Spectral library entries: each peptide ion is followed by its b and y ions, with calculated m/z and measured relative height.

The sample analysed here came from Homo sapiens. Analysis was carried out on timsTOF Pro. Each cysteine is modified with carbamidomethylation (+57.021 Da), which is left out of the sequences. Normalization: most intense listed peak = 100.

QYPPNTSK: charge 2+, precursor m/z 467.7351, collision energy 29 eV
<pre>
(292.129 54.0) [b2]
(335.193 46.5) [y3]
(449.235 69.3) [y4]
(546.288 100.0) [y5]
(643.341 78.7) [y6]
</pre>

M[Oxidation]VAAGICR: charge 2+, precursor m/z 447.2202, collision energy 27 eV
<pre>
(318.148 14.2) [b3]
(335.150 12.6) [y2]
(448.234 14.2) [y3]
(505.255 39.6) [y4]
(576.292 24.3) [y5]
(647.329 100.0) [y6]
(746.398 10.1) [y7]
</pre>

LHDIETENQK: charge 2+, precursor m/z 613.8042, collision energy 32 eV
<pre>
(366.177 92.9) [b3]
(389.214 73.6) [y3]
(479.261 6.4) [b4]
(518.257 54.3) [y4]
(608.304 100.0) [b5]
(619.305 94.3) [y5]
(709.352 25.0) [b6]
(748.347 22.9) [y6]
(838.394 76.4) [b7]
(861.431 51.4) [y7]
(952.437 60.0) [b8]
(976.458 51.4) [y8]
(1080.496 9.3) [b9]
(1113.517 15.7) [y9]
</pre>

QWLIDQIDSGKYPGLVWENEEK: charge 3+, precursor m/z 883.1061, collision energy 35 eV
<pre>
(428.229 65.7) [b3]
(519.241 56.2) [y4]
(541.313 54.7) [b4]
(600.798 32.8) [y10^2+]
(648.284 48.9) [y5]
(818.404 71.5) [y14^2+]
(834.363 41.6) [y6]
(875.918 61.3) [y15^2+]
(897.483 45.3) [b7]
(932.460 46.0) [y16^2+]
(933.431 50.3) [y7]
(996.489 40.1) [y17^2+]
(1054.003 100.0) [y18^2+]
(1110.545 60.6) [y19^2+]
(1167.087 35.8) [y20^2+]
(1200.589 29.2) [y10]
(1260.126 60.6) [y21^2+]
(1363.653 31.4) [y11]
</pre>